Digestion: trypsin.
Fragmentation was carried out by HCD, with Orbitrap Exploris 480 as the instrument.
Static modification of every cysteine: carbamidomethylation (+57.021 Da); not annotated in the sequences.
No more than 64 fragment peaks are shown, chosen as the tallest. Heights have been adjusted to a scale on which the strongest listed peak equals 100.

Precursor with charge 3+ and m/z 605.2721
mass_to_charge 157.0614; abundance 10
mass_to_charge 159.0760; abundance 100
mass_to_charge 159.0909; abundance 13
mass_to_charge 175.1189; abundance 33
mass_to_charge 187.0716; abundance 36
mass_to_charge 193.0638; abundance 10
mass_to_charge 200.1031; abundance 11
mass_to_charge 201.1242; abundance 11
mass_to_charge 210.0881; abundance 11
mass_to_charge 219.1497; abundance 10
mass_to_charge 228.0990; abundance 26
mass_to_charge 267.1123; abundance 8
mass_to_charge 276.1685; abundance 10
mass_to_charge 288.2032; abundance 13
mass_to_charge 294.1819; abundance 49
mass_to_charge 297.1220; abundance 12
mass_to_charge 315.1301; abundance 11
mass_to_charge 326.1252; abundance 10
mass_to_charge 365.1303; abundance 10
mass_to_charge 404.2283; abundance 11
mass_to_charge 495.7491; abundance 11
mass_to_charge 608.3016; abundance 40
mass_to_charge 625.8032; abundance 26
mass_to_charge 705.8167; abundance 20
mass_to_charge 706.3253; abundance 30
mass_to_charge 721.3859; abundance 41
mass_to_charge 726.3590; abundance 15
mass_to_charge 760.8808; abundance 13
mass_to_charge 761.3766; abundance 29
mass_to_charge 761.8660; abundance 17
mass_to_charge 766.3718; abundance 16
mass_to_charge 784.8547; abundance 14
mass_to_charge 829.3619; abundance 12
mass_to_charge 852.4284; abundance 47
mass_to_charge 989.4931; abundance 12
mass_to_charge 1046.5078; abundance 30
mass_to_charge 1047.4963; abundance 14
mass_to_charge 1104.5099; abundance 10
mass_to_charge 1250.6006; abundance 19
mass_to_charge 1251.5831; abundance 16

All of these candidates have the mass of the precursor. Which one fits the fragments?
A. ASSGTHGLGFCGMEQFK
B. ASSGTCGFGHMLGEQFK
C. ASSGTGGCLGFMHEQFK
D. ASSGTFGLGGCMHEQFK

The peptide is ASSGTCGFGHMLGEQFK (B).

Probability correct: 0.99
Ion assignments: 159.0760 -> b(2), 187.0716 -> GE internal, 228.0990 -> b(3)-H2O, 276.1685 -> y(2)-H2O, 294.1819 -> y(2), 297.1220 -> GEQ-H2O internal, 315.1301 -> GEQ internal, 326.1252 -> GHM internal, 365.1303 -> CGF internal, 404.2283 -> y(3)-H2O, 608.3016 -> y(5), 625.8032 -> y(11)²⁺, 705.8167 -> y(12)²⁺, 721.3859 -> y(6), 784.8547 -> y(14)²⁺, 852.4284 -> y(7), 989.4931 -> y(8), 1046.5078 -> y(9), 1250.6006 -> y(11)